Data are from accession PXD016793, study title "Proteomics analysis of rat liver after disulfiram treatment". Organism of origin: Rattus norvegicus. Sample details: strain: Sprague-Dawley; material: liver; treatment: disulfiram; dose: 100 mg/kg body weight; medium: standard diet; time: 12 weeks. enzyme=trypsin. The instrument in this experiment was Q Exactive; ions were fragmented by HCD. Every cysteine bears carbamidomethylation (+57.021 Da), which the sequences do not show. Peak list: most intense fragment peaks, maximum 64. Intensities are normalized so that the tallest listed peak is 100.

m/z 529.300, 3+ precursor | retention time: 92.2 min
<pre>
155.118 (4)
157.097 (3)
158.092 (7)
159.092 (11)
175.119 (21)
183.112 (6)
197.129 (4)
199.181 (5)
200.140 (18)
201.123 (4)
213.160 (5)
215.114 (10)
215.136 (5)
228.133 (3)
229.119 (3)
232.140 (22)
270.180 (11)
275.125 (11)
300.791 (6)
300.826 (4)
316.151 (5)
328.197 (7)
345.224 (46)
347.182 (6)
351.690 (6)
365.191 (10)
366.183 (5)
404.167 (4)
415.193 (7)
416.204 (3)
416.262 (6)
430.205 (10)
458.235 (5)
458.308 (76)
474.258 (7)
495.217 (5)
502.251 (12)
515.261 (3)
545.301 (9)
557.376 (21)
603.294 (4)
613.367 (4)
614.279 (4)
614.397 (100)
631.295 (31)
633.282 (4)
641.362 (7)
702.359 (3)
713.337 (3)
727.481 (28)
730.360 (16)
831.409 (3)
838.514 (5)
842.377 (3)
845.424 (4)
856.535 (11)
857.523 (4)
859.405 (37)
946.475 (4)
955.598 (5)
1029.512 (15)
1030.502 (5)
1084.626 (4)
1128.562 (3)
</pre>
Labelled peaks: y1 +R (175.119), y2 +G (232.140), y3 +L (345.224), y4 +L (458.308), y5 +V (557.376), y6 +G (614.397), y7 +L (727.481), y9 +VE (955.598), y10 +E (1084.626), b2 +NL (228.133), b3 +H (365.191), b4 +H (502.251), b5 +E (631.295), b5 2+ (316.151), b6 +V (730.360), b7 +E (859.405), b7 2+ (430.205), b9 +LG (1029.512), b9 2+ (515.261), y1-NH3 (158.092), y2-NH3 (215.114), y3-NH3 (328.197), y8-H2O (838.514), b3-H2O (347.182), b6-NH3 (713.337), b7-NH3 (842.377), a2 (200.140), a4 (474.258), a7 (831.409), int GV (157.097), int EV-CO (201.123), int VL (213.160), int EV (229.119), int LGV (270.180), int HH (275.125), int HHE (404.167), int HEVE (495.217)
Interpretation: NLHHEVELGVLLGR
How sure: very high
Formula: C70H116N22O20
Calculated monoisotopic mass: 1584.8736 Da
Intensity explained: 80%
Bond coverage: 12 of 13
Source protein: Oxaloacetate tautomerase FAHD1, mitochondrial (Fahd1, Q6AYQ8)
Residues: 64-77
Measured neutral mass: 1584.878 Da